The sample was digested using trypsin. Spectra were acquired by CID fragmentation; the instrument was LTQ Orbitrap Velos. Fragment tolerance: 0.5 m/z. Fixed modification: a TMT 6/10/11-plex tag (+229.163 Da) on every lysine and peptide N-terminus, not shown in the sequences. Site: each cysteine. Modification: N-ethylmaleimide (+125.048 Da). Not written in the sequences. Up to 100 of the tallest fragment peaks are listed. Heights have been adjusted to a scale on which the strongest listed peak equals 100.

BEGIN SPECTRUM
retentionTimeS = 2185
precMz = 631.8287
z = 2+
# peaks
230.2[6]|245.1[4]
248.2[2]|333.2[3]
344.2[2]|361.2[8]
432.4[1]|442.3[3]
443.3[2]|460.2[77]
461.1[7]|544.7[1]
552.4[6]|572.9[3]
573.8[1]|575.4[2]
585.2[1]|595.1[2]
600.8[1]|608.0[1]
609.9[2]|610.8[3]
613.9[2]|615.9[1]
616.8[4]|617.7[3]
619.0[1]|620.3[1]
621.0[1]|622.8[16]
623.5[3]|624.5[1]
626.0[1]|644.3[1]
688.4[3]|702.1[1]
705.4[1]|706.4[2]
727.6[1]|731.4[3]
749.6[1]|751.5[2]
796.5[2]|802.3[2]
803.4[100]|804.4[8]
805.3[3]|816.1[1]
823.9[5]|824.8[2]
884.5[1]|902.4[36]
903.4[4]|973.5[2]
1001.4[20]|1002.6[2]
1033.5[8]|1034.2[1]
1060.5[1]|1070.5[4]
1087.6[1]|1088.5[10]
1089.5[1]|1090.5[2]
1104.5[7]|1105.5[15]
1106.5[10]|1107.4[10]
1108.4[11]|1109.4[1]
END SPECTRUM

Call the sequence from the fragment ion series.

Precursor (2+) at m/z 631.8287: neutral mass 1261.643 Da.

y series | from C-terminus | start H2O + H+ (19.018):
y ion 575.4: +556.4 = a gap, not read here
y ion 803.4: +228.0 = C(+125.05)
y ion 902.4: +99.0 = V
Whole peptide (MH+) minus the last y ion: 360.3 = M with the terminal +229.16

b series, read from the N-terminus, beginning at a proton (1.007):
b ion 688.4: +687.4 = a gap, perhaps K(+229.16) + T, after taking off the terminal +229.16
b ion 1001.4: +313.0 = a gap, not read here
b ion 1088.5: +87.1 = S
From the last b ion up to MH+ less water: 156.1 = R

Reading, N- to C-terminus: MVC(313.0 Da)SR (unresolved stretches are given as masses).

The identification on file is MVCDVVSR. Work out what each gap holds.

Gap 313.0 -> DVV (313.164)
The whole peptide comes to 1261.636 Da, against 1261.643 measured.

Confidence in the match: confident
Peak identities:
  575.4 y5
  803.4 y6
  902.4 y7
  688.4 b3
  1001.4 b6
  1088.5 b7
  245.1 y2-NH3
  1070.5 b7-H2O
  333.2 a1
  361.2 y3 or b1
  460.2 y4 or b2
  622.8 prec-H2O++
  804.4 y6 isotope
  903.4 y7 isotope
  1002.6 b6 isotope
  1089.5 b7 isotope